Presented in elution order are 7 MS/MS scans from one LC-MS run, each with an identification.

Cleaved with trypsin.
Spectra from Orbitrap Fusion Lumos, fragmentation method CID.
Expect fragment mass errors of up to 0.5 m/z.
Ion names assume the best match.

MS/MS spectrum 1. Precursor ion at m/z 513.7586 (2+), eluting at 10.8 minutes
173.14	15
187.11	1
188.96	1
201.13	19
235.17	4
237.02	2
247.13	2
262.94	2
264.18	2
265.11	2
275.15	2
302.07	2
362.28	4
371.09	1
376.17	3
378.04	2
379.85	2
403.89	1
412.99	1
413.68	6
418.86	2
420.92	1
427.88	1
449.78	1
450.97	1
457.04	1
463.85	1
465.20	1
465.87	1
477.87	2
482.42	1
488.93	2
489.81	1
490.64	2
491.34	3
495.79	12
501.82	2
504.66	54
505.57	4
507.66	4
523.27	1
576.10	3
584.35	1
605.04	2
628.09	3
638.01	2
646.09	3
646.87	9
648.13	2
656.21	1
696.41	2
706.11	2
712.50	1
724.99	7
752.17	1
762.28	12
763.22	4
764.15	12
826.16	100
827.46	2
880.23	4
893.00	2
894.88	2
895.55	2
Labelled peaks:
a2: 173.14
b2: 201.13
b3: 302.07
y3: 376.17
y7++: 413.68
p-H2O++: 504.66
y7: 826.16
b8: 880.23
Match: TVTSDFTQK
Confidence: firm
Other contenders: none in contention

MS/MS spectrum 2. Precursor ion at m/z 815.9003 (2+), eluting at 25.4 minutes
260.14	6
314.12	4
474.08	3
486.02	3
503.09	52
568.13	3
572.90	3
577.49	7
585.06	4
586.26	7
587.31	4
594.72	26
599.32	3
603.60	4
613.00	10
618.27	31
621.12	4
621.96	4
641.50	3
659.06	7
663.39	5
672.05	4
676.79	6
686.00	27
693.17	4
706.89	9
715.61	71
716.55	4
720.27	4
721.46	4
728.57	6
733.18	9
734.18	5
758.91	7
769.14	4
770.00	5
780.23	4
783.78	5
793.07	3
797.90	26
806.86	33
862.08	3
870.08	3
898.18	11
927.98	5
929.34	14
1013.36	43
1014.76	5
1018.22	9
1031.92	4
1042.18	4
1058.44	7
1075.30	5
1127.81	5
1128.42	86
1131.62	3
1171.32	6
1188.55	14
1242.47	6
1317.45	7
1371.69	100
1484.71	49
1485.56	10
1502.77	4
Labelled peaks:
y2: 260.14
b3: 314.12
y4: 503.09
a6: 585.06
y10++: 594.72
b6: 613.00
y5: 618.27
b12++: 686.00
y12-H2O++: 706.89
y12++: 715.61
y6: 733.18
y6 iso1: 734.18
b7: 769.14
y13++: 780.23
p-H2O++: 806.86
b8: 898.18
b9: 1013.36
y8: 1018.22
b10: 1128.42
y9: 1131.62
y10: 1188.55
b11: 1242.47
y11: 1317.45
b12: 1371.69
b13: 1484.71
b13 iso1: 1485.56
Match: AELEGIREDDNEIK
Confidence: firm
Other contenders: none in contention

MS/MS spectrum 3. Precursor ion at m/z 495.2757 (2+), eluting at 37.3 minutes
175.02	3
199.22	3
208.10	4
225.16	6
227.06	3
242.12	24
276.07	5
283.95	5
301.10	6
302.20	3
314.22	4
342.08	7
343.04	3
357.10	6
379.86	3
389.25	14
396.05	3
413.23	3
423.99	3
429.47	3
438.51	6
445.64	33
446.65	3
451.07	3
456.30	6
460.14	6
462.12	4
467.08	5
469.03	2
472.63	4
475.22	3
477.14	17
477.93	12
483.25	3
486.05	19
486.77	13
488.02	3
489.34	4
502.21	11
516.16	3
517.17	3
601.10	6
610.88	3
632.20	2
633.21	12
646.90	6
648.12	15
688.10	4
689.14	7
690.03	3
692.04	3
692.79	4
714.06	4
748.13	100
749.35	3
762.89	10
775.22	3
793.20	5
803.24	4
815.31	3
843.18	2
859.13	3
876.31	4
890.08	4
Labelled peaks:
y1: 175.02
b2-NH3: 225.16
b2: 242.12
y2: 276.07
b3: 357.10
y3: 389.25
p-H2O++: 486.05
y4: 502.21
b5: 601.10
y5: 633.21
y6: 748.13
b7: 815.31
y7: 876.31
Match: LQDMILTR
Confidence: firm
Other contenders: none in contention

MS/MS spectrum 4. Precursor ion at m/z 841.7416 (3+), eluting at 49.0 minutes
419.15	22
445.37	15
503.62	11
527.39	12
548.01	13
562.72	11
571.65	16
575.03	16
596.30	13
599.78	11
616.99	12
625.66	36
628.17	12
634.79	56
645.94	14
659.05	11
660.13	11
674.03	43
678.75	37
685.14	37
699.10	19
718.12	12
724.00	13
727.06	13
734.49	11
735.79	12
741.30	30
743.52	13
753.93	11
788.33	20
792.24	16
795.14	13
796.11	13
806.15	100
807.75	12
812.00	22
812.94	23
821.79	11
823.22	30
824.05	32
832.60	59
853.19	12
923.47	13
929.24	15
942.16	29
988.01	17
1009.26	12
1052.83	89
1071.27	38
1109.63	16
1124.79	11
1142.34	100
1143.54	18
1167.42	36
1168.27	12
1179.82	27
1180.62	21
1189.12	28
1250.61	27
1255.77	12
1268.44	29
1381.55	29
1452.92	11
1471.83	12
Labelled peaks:
y4: 419.15
b8++: 445.37
y5: 548.01
y10++: 571.65
b11-H2O++: 625.66
y11++: 628.17
b11++: 634.79
y18+++: 674.03
y12++: 678.75
y6: 685.14
b13++ or y13-H2O++: 727.06
b7: 788.33
y8: 942.16
b18++: 1052.83
y9: 1071.27
y10: 1142.34
y10 iso1: 1143.54
b10: 1167.42
b10 iso1: 1168.27
b21++: 1189.12
b11: 1268.44
b12: 1381.55
Match: RSFLAVNTYDTIAEEQHENGTK
Confidence: firm
Other contenders: none in contention

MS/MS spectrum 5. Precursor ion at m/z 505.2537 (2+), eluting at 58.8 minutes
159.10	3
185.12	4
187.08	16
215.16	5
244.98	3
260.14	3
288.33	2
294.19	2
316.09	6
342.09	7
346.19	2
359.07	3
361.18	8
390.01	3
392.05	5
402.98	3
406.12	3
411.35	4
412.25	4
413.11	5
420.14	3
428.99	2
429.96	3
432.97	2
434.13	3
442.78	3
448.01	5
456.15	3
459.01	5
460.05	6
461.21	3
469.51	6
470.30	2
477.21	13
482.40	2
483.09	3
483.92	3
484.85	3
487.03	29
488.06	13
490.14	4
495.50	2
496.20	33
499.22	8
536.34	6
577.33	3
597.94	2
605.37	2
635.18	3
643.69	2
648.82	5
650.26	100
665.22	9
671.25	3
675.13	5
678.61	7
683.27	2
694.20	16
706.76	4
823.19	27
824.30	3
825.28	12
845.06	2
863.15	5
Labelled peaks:
b2: 187.08
y2: 260.14
b3: 316.09
y3: 361.18
y4-H2O: 490.14
p-H2O++: 496.20
y5: 694.20
y6: 823.19
y6 iso1: 824.30
b7: 863.15
Match: ADEWFTLK
Confidence: firm
Other contenders: none in contention

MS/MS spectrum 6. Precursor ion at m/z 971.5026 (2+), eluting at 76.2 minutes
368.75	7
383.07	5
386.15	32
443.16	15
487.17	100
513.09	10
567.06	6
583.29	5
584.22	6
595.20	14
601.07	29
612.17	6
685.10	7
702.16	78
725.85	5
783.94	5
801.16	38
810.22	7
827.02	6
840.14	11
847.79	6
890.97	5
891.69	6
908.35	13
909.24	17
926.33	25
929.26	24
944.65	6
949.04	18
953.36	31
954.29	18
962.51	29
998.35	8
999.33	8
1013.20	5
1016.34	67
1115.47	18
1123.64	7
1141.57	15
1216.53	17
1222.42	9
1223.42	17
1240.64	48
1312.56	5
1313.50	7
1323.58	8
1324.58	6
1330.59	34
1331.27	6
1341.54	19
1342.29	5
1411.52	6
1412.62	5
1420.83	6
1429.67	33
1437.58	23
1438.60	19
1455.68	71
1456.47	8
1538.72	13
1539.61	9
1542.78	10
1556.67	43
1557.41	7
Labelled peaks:
b4-NH3: 383.07
y3: 386.15
y4: 487.17
b5: 513.09
y5-H2O: 583.29
b6-NH3: 595.20
y5: 601.07
b6: 612.17
y6-NH3: 685.10
y6: 702.16
y7: 801.16
b8-NH3: 810.22
b9-H2O: 908.35
b9-NH3: 909.24
b9: 926.33
y8: 929.26
p-H2O++: 962.51
y9-H2O: 998.35
y9-NH3: 999.33
y9: 1016.34
y10: 1115.47
b11-H2O: 1123.64
b11: 1141.57
y11: 1216.53
b12-H2O: 1222.42
b12-NH3: 1223.42
b12: 1240.64
y12-H2O: 1312.56
b13-H2O: 1323.58
y12: 1330.59
b13: 1341.54
y13-H2O: 1411.52
y13: 1429.67
b14-H2O: 1437.58
b14: 1455.68
b15-H2O: 1538.72
b15-H2O iso1: 1539.61
y14: 1542.78
b15: 1556.67
Match: DNGLIVNTVSQVTNTPNR
Confidence: firm
Other contenders: none in contention

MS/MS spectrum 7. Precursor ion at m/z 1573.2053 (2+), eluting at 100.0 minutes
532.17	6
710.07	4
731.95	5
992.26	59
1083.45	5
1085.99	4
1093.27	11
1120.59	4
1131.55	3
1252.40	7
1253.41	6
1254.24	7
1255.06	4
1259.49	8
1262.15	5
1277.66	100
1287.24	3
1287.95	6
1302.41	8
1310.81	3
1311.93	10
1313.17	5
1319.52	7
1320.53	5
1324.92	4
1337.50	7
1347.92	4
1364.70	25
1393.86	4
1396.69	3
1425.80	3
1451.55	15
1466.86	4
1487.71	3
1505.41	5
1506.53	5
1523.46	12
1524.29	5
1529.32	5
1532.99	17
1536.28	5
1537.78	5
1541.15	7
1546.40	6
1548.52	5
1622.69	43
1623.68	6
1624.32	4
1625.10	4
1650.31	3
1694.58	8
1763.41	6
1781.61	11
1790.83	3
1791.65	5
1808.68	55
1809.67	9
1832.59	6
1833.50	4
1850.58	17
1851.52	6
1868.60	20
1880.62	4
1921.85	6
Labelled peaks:
y5: 532.17
y9: 992.26
y10: 1093.27
y12-H2O: 1259.49
y12: 1277.66
b12-H2O: 1319.52
b12: 1337.50
y13: 1364.70
y14: 1451.55
b13-H2O: 1505.41
b13-NH3: 1506.53
b13: 1523.46
b13 iso1: 1524.29
y15-NH3: 1548.52
y16: 1622.69
y16 iso1: 1623.68
b15: 1694.58
b16: 1781.61
y17-NH3: 1791.65
y17: 1808.68
y17 iso1: 1809.67
b17-H2O: 1850.58
b17: 1868.60
y18: 1921.85
Match: MYIANATGC[Nethylmaleimide]SSIWGNSSPSTPYTVDANGR
Confidence: good
Other contenders: none in contention